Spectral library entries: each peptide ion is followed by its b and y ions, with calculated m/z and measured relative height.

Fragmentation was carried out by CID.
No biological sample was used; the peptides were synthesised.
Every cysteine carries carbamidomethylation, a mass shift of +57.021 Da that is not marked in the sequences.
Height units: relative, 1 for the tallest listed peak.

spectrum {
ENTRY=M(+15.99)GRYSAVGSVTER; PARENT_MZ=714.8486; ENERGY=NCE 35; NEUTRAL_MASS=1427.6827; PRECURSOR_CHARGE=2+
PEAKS
648.331 = 1.00 <y6>; 1068.532 = 0.81 <y10>; 1254.578 = 0.69 <b12>
905.469 = 0.55 <y9>; 747.400 = 0.48 <y7>; 818.437 = 0.39 <y8>
641.331 = 0.37 <y12 2+>; 1024.488 = 0.35 <b10>; 781.366 = 0.33 <b7>
405.209 = 0.22 <y3>; 1125.536 = 0.18 <b11>; 612.820 = 0.17 <y11 2+>
627.793 = 0.14 <b12 2+>; 925.420 = 0.14 <b9>; 361.165 = 0.14 <b3>
504.278 = 0.12 <y4>; 838.388 = 0.11 <b8>; 591.310 = 0.10 <y5>
611.261 = 0.08 <b5>; 524.229 = 0.08 <b4>; 304.162 = 0.07 <y2>
563.271 = 0.07 <b11 2+>; 453.238 = 0.04 <y9 2+>; 463.213 = 0.03 <b9 2+>
374.203 = 0.03 <y7 2+>; 391.187 = 0.03 <b7 2+>; 341.652 = 0.02 <b6 2+>
324.669 = 0.02 <y6 2+>; 1281.655 = 0.01 <y12>; 1224.633 = 0.01 <y11>
205.064 = 0.01 <b2>
}

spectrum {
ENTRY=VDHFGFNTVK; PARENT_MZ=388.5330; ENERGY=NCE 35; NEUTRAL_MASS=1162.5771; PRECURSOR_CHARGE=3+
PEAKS
532.762 = 1.00 <y9 2+>; 461.272 = 0.21 <y4>; 347.229 = 0.12 <y3>
352.162 = 0.09 <b3>; 352.164 = 0.09 <b6 2+>; 475.248 = 0.07 <y8 2+>
406.719 = 0.06 <y7 2+>; 147.113 = 0.06 <y1>; 409.185 = 0.05 <b7 2+>
246.181 = 0.04 <y2>; 608.340 = 0.04 <y5>; 703.320 = 0.04 <b6>
556.251 = 0.03 <b5>; 665.362 = 0.03 <y6>; 231.140 = 0.03 <y4 2+>
304.674 = 0.02 <y5 2+>; 215.103 = 0.02 <b2>; 509.243 = 0.02 <b9 2+>
812.430 = 0.02 <y7>; 459.709 = 0.02 <b8 2+>; 333.184 = 0.02 <y6 2+>
499.230 = 0.01 <b4>; 278.629 = 0.01 <b5 2+>; 817.363 = 0.01 <b7>
918.410 = 0.01 <b8>; 174.118 = 0.01 <y3 2+>; 949.489 = 0.01 <y8>
}

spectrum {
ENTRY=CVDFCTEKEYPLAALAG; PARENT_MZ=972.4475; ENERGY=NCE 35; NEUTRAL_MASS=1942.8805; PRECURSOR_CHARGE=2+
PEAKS
934.932 = 1.00 <b16 2+>; 899.413 = 0.70 <b15 2+>; 842.871 = 0.59 <b14 2+>
842.898 = 0.59 <y15 2+>; 1332.524 = 0.20 <b10>; 807.352 = 0.14 <b13 2+>
612.372 = 0.09 <y7>; 912.323 = 0.06 <b7>; 1613.697 = 0.04 <b13>
1169.460 = 0.04 <b9>; 1542.660 = 0.03 <b12>; 771.834 = 0.02 <b12 2+>
1684.734 = 0.02 <b14>; 1684.789 = 0.02 <y15>; 775.435 = 0.02 <y8>
904.477 = 0.02 <y9>; 1040.418 = 0.01 <b8>; 783.280 = 0.01 <b6>
682.232 = 0.01 <b5>; 1262.663 = 0.01 <y12>; 785.385 = 0.01 <y14 2+>
1032.572 = 0.01 <y10>; 402.235 = 0.01 <y5>; 1161.615 = 0.01 <y11>
375.133 = 0.01 <b3>; 715.292 = 0.01 <b11 2+>; 1569.762 = 0.01 <y14>
331.198 = 0.01 <y4>; 1422.693 = 0.01 <y13>; 666.765 = 0.01 <b10 2+>
522.202 = 0.01 <b4>; 892.432 = 0.01 <y16 2+>; 1429.576 = 0.01 <b11>
581.311 = 0.01 <y11 2+>; 585.234 = 0.01 <b9 2+>; 520.712 = 0.01 <b8 2+>
515.319 = 0.01 <y6>
}

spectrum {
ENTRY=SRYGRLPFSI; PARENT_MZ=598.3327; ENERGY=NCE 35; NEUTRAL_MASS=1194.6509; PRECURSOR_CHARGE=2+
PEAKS
532.785 = 1.00 <b9 2+>; 952.525 = 0.98 <y8>; 576.339 = 0.48 <y5>
463.255 = 0.44 <y4>; 407.204 = 0.39 <b3>; 310.667 = 0.32 <b5 2+>
789.462 = 0.31 <y7>; 489.269 = 0.28 <b8 2+>; 219.134 = 0.23 <y2>
244.140 = 0.21 <b2>; 554.817 = 0.20 <y9 2+>; 620.326 = 0.17 <b5>
367.209 = 0.14 <b6 2+>; 464.225 = 0.11 <b4>; 733.410 = 0.11 <b6>
732.440 = 0.05 <y6>; 366.202 = 0.04 <y3>; 415.735 = 0.04 <b7 2+>
1064.564 = 0.02 <b9>; 830.463 = 0.02 <b7>; 977.532 = 0.01 <b8>
395.235 = 0.01 <y7 2+>
}

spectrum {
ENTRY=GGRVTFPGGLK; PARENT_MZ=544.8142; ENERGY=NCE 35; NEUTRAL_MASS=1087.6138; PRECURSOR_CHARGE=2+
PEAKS
942.516 = 1.00 <b10>; 471.267 = 0.91 <b5>; 471.293 = 0.91 <y5>
618.336 = 0.85 <b6>; 618.361 = 0.85 <y6>; 829.432 = 0.66 <b9>
719.409 = 0.26 <y7>; 818.477 = 0.23 <y8>; 772.410 = 0.19 <b8>
415.219 = 0.14 <b9 2+>; 271.151 = 0.14 <b3>; 374.240 = 0.10 <y4>
317.218 = 0.10 <y3>; 260.197 = 0.09 <y2>; 715.389 = 0.05 <b7>
370.220 = 0.04 <b4>; 487.793 = 0.02 <y9 2+>; 516.303 = 0.02 <y10 2+>
358.198 = 0.01 <b7 2+>; 386.709 = 0.01 <b8 2+>; 409.742 = 0.01 <y8 2+>
360.208 = 0.01 <y7 2+>; 236.137 = 0.01 <b5 2+>; 236.150 = 0.01 <y5 2+>
974.578 = 0.01 <y9>
}

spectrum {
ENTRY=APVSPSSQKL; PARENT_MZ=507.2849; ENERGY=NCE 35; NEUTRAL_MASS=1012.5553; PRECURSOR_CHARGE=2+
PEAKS
746.404 = 1.00 <y7>; 471.766 = 0.95 <y9 2+>; 659.372 = 0.77 <y6>
845.473 = 0.37 <y8>; 355.198 = 0.29 <b4>; 268.166 = 0.24 <b3>
754.373 = 0.19 <b8>; 169.097 = 0.19 <b2>; 330.190 = 0.17 <y6 2+>
441.738 = 0.09 <b9 2+>; 260.197 = 0.08 <y2>; 423.240 = 0.07 <y8 2+>
882.468 = 0.06 <b9>; 475.287 = 0.05 <y4>; 539.282 = 0.04 <b6>
562.320 = 0.03 <y5>; 626.314 = 0.03 <b7>; 388.255 = 0.01 <y3>
942.525 = 0.01 <y9>; 452.250 = 0.01 <b5>; 373.706 = 0.01 <y7 2+>
}

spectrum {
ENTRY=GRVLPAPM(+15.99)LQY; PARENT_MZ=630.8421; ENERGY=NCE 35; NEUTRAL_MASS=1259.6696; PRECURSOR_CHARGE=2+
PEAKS
540.305 = 1.00 <b10 2+>; 426.282 = 0.63 <b4>; 594.372 = 0.62 <b6>
835.402 = 0.51 <y7>; 667.312 = 0.43 <y5>; 476.276 = 0.19 <b9 2+>
951.544 = 0.16 <b9>; 838.460 = 0.14 <b8>; 419.734 = 0.06 <b8 2+>
310.140 = 0.04 <y2>; 1079.603 = 0.04 <b10>; 423.224 = 0.03 <y3>
523.335 = 0.03 <b5>; 948.486 = 0.02 <y8>; 313.198 = 0.02 <b3>
738.349 = 0.02 <y6>; 691.425 = 0.01 <b7>; 1047.554 = 0.01 <y9>
214.130 = 0.01 <b2>; 346.216 = 0.01 <b7 2+>; 570.259 = 0.01 <y4>
602.331 = 0.01 <y10 2+>; 182.081 = 0.01 <y1>; 262.171 = 0.01 <b5 2+>
297.690 = 0.01 <b6 2+>
}